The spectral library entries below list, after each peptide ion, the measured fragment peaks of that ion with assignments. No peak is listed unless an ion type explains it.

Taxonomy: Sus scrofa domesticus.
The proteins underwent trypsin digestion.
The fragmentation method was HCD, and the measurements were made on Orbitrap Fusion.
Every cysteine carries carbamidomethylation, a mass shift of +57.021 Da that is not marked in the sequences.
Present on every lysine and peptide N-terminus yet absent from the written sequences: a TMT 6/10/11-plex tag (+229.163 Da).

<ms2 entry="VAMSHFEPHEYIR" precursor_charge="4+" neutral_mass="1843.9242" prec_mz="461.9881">
<Mz>102.0549 110.0712 120.0807 136.0756 158.0922 175.1187 197.1032 207.1237 225.0977 227.1020 230.1698 235.1186 267.1082 271.1759 285.1340 288.2024 301.2433 329.2380 359.1869 369.2011 372.2801 378.2065 400.2750 451.2655 503.3199 531.3147 562.2969 580.3100 590.3521 600.3358 618.3464 717.3660 755.4017 814.4177</Mz>
<rel>47 1000 271 59 65 264 36 85 63 34 558 126 43 50 56 53 116 273 117 55 63 92 370 159 39 187 35 258 57 103 277 102 35 119</rel>
<ion>"imm. E" "imm. H" "imm. F" "imm. Y" "y1-NH3" "y1" "int(SH-CO)" "int(PH-CO)" "int(SH)" "int(EP)" "intact tag" "int(PH)" "int(HE)" "y2-NH3" "int(HF)" "y2" "a1" "b1" "y5++" "b5-H2O++" "a2" "b5++" "b2" "y3" "a3" "b3" "y4-H2O" "y4" "a4" "b4-H2O" "b4" "y5" "b5" "y6"</ion>
</ms2>
Assignment confidence: 0.99

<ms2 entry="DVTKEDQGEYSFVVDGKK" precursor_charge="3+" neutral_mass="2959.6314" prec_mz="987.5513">
<Mz>230.1698 345.1969 376.2755 395.7809 415.2856 444.2657 453.2939 502.8280 516.3109 573.8233 625.8962 637.8553 666.3660 669.4120 730.8843 750.9420 790.5538 812.4173 846.9261 855.9316 902.5672 905.5814 908.0032 920.4631 920.9619 929.4675 979.0012 979.5001 981.5479 1004.6478 1028.5358 1086.0470 1103.7130 1146.6365</Mz>
<rel>566 132 176 1000 39 59 275 101 64 382 46 55 45 51 230 69 592 145 149 284 45 357 44 88 114 158 145 270 108 194 56 50 49 117</rel>
<ion>"intact tag" "b1" "y1" "y3++" "int(GK)" "b2" "y4++" "y5++" "b5++" "b6++" "y7++" "b7++" "b8++" "y8++" "b9++" "y9++" "y3" "b10++" "b11-H2O++" "b11++" "b4" "y4" "y12++" "b12-H2O++" "b12-H2O++ isotope" "b12++" "b13++" "b13++ isotope" "precursor-H2O+++" "y5" "b14++" "b15++" "y6" "b6"</ion>
</ms2>
Assignment confidence: 0.99